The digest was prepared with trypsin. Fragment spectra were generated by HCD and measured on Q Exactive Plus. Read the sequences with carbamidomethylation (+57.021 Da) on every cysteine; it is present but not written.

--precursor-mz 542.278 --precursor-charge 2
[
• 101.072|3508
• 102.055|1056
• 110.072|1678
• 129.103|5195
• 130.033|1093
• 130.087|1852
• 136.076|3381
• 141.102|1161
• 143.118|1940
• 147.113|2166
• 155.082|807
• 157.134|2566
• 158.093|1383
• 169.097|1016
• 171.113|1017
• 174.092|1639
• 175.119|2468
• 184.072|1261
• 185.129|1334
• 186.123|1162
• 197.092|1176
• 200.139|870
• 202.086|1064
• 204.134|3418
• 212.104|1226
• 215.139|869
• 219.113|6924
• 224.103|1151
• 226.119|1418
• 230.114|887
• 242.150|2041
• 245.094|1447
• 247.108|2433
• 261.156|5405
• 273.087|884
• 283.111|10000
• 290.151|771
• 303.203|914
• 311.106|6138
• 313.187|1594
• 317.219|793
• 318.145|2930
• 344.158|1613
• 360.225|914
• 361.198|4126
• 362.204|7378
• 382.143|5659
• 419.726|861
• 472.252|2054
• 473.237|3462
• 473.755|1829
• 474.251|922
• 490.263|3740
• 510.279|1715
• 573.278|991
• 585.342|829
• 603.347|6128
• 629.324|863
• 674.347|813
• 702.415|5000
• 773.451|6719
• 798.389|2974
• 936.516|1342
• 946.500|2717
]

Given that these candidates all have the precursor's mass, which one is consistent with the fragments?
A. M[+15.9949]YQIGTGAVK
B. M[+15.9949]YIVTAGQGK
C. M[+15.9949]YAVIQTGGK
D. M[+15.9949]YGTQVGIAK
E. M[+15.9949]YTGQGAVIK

The answer is C. Per candidate, the matched b and y ions number 5 for A, 5 for B, 11 for C, 4 for D and 4 for E.

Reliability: near certain, 99%
Ion assignments:
y1: 147.113
y2: 204.134
y3: 261.156
y4: 362.204
y5: 490.263
y6: 603.347
y7: 702.415
y8: 773.451
y9: 936.516
b2: 311.106
b3: 382.143
y1-H2O: 129.103
y1-NH3: 130.087
y2-H2O: 186.123
y5-H2O: 472.252
y5-NH3: 473.237
y6-H2O: 585.342
b2-CH4SO: 247.108
b3-CH4SO: 318.145
a2: 283.111
prec-CH4SO²⁺: 510.279
int AV-CO: 143.118
int AV: 171.113
int QT-H2O: 212.104
int QT: 230.114
int IQ: 242.150
int QTGG: 344.158
imm(Q): 101.072
imm(Y): 136.076